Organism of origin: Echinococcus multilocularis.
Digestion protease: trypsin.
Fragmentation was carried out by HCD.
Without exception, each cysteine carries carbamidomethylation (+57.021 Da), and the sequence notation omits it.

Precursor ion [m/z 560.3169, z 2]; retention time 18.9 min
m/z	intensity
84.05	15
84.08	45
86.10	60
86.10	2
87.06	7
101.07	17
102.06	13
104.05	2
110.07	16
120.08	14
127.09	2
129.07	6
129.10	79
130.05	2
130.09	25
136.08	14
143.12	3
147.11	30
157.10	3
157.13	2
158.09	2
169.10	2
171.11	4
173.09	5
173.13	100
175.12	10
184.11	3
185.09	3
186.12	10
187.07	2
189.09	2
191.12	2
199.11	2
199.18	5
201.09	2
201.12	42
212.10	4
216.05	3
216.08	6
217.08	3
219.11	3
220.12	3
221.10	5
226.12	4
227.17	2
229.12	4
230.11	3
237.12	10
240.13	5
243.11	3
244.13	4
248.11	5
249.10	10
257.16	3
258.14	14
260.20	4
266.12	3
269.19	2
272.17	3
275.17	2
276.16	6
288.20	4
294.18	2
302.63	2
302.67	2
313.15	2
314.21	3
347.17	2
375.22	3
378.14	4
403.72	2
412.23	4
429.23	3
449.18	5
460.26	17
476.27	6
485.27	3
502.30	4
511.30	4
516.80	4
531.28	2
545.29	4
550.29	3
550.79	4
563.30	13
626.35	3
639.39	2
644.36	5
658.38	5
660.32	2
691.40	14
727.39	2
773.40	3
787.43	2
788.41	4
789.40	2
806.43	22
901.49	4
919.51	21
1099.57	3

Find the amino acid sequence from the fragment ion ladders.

The precursor appears at m/z 560.3169 with charge 2+; its neutral mass is 1118.619 Da.

Reading the y ions from the C-terminus, with water plus a proton (19.018) as the start:
y1 147.11: +128.09 = K
y2 276.16: +129.05 = E
y3 375.22: +99.06 = V
y4 476.27: +101.05 = T
y5 563.30: +87.03 = S
y6 691.40: +128.10 = K
y7 806.43: +115.03 = D
y8 919.51: +113.08 = L/I
From the final y ion to the full peptide (MH+): 200.12 = possibly L/I + S, or T + V

b series | from N-terminus | start H+ (1.007):
b2 201.12: +200.11 = possibly L/I + S, or T + V
b3 314.21: +113.09 = L/I
b4 429.23: +115.02 = D
b6 644.36: +215.13 = possibly K + S

From these steps alone: (200.11 Da)LDKSTVEK. I and L are not distinguished.

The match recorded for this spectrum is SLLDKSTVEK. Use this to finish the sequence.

The gap of 200.11 is SL, calculated 200.116.
Total: 1118.618 Da calculated, 1118.619 Da from the precursor.

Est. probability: 0.99
Fragment annotation: 173.13 is a2; 129.10 is y1-H2O; 86.10 is imm L/I; 84.08 is imm K-NH3; 201.12 is b2; 147.11 is y1; 130.09 is y1-NH3; 806.43 is y7; 919.51 is y8; 460.26 is y8^2+; 84.05 is imm E-H2O; 691.40 is y6; 258.14 is y2-H2O; 563.30 is y5; 102.06 is imm E; 276.16 is y2; 476.27 is y4; 644.36 is b6; 199.18 is int(LL-CO); 244.13 is int(DK); 516.80 is y9^2+; 901.49 is y8-H2O; 788.41 is y7-H2O; 545.29 is y5-H2O; 229.12 is int(LD); 429.23 is b4; 375.22 is y3; 626.35 is b6-H2O; 314.21 is b3; 403.72 is y7^2+; 789.40 is y7-NH3; 189.09 is int(ST); 227.17 is int(LL); 727.39 is b7-H2O
Probably mixed in: GATYGKPTNEGVNQLK (3+, m/z 559.63): 129.07 is b2; 230.11 is b3; 260.20 is y2; 502.30 is y4; 787.43 is y7; 1099.57 is y10